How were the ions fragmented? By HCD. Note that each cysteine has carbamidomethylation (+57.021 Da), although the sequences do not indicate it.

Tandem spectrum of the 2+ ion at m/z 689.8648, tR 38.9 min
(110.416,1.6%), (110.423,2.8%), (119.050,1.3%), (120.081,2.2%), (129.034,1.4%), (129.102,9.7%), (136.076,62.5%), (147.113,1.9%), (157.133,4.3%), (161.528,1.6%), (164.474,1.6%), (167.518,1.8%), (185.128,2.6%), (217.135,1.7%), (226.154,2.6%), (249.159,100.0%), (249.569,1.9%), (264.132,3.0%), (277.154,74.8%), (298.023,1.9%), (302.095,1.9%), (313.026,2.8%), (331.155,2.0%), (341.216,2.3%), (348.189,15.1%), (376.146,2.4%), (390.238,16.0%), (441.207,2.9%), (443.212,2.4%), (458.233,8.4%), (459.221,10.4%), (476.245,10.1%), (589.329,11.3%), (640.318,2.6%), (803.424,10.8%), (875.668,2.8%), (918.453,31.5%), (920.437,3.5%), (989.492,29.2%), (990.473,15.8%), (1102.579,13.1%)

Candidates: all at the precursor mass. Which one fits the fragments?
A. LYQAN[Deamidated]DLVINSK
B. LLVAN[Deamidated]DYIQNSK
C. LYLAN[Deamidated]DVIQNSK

Candidate C: LYLAN[Deamidated]DVIQNSK. Count of matched b and y ions: 6 for A, 4 for B and 10 for C.

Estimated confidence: 0.99
Fragment ions: 147.113 y1, 348.189 y3, 476.245 y4, 589.329 y5, 803.424 y7, 918.453 y8, 989.492 y9, 1102.579 y10, 277.154 b2, 390.238 b3, 129.102 y1-H2O, 458.233 y4-H2O, 459.221 y4-NH3, 249.159 a2, 157.133 internal-LA-CO, 185.128 internal-LA, 341.216 internal-VIQ, 443.212 internal-N[Deamidated]DVI, 136.076 immonium Y